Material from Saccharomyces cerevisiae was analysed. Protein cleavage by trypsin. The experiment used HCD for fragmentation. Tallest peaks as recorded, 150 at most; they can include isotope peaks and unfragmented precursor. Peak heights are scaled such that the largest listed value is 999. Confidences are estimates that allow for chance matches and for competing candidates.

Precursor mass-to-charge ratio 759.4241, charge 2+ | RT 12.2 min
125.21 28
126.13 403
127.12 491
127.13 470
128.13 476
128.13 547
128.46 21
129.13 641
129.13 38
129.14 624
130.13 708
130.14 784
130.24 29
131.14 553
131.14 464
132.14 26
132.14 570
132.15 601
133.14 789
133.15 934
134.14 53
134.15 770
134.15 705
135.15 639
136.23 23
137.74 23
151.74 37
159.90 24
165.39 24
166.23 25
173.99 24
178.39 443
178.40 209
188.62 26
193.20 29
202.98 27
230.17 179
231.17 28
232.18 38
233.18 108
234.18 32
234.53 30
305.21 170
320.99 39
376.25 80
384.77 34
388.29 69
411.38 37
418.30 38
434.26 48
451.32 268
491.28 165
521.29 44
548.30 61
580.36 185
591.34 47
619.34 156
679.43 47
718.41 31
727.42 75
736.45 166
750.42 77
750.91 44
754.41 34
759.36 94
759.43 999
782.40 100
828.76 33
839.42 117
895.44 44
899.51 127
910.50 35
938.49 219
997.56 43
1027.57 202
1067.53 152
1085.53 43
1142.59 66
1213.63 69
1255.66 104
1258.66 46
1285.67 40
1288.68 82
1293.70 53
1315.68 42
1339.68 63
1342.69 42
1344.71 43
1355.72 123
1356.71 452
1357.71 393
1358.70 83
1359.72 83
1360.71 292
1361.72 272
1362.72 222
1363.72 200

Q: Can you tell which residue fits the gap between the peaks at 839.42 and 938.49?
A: The observed gap, 99.07, agrees with the residue mass of valine (V), 99.07.

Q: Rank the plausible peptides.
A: [+304.2071]-ADGAYGVEK[+304.2071]
Estimated confidence: 99%
Not ruled out: none

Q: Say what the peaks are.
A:
| m/z | ion |
|---|---|
| 451.32 | y(1) |
| 580.36 | y(2) |
| 679.43 | y(3) |
| 736.45 | y(4) |
| 899.51 | y(5) |
| 1027.57 | y(7) |
| 1142.59 | y(8) |
| 376.25 | b(1) |
| 491.28 | b(2) |
| 548.30 | b(3) |
| 619.34 | b(4) |
| 782.40 | b(5) |
| 839.42 | b(6) |
| 938.49 | b(7) |
| 1067.53 | b(8) |
| 591.34 | a(4) |
| 754.41 | a(5) |
| 910.50 | a(7) |
| 750.42 | precursor-H2O²⁺ |
| 750.91 | precursor-NH3²⁺ |
| 759.43 | precursor²⁺ |
| 305.21 | whole tag |
| 126.13 | reporter |
| 127.12 | reporter |
| 127.13 | reporter |
| 128.13 | reporter |
| 128.13 | reporter |
| 129.13 | reporter |
| 129.13 | reporter |
| 129.14 | reporter |
| 130.13 | reporter |
| 130.14 | reporter |
| 131.14 | reporter |
| 131.14 | reporter |
| 132.14 | reporter |
| 132.14 | reporter |
| 132.15 | reporter |
| 133.14 | reporter |
| 133.15 | reporter |
| 134.14 | reporter |
| 134.15 | reporter |
| 134.15 | reporter |
| 135.15 | reporter |

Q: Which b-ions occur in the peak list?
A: b1, b2, b3, b4, b5, b6, b7 and b8.

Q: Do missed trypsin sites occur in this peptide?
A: Missed sites: 0.

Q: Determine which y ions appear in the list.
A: y1, y2, y3, y4, y5, y7 and y8.